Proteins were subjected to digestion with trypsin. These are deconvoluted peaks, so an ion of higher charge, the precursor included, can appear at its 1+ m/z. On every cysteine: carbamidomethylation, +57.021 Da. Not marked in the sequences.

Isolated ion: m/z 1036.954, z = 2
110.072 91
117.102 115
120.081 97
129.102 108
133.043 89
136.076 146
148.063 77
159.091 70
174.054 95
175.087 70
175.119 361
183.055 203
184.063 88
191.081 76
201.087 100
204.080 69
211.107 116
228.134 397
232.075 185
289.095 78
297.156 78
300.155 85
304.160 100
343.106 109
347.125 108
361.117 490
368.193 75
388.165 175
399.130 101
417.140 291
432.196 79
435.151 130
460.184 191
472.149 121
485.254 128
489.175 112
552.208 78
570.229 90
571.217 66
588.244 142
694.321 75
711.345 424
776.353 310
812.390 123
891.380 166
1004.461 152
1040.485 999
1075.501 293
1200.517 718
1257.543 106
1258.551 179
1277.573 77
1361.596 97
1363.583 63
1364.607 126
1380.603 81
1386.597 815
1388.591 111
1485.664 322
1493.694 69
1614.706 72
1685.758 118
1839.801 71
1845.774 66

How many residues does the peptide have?
Number of residues: 16.

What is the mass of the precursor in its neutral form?
Neutral mass: 2071.893 Da; formula: (m/z − 1.00728) × 2.

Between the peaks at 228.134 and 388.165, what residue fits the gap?
Observed difference: 160.031. Matching residue: cysteine (C) with carbamidomethylation. Residue mass: 160.031.

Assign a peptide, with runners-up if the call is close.
1. VQCAEVWCPMTPEFYR | firm, 99%

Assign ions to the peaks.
[(1040.49, "y8"), (1386.60, "y10"), (1200.52, "y9"), (361.12, "int(CAE)"), (711.35, "y5"), (228.13, "b2"), (175.12, "y1"), (1485.66, "y11"), (460.18, "int(CAEV)"), (232.08, "int(CA)"), (388.17, "b3"), (136.08, "Imm-Y"), (588.24, "b5"), (485.25, "y3"), (812.39, "y6"), (1685.76, "y13"), (211.11, "b2-17"), (489.18, "int(QCAE)"), (343.11, "int(CAE-18)"), (201.09, "int(AE)"), (120.08, "Imm-F"), (570.23, "b5-18"), (133.04, "Imm-C(cam)"), (300.16, "int(AEV)"), (289.10, "int(QC)"), (694.32, "y5-17"), (1614.71, "y12"), (159.09, "Imm-W"), (204.08, "int(CA-28)"), (1845.77, "y14"), (571.22, "b5-17")]

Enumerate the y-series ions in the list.
y1, y3, y5, y6, y8, y9, y10, y11, y12, y13 and y14.

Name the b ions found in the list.
b2, b3 and b5.

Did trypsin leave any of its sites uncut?
Missed cleavages: none.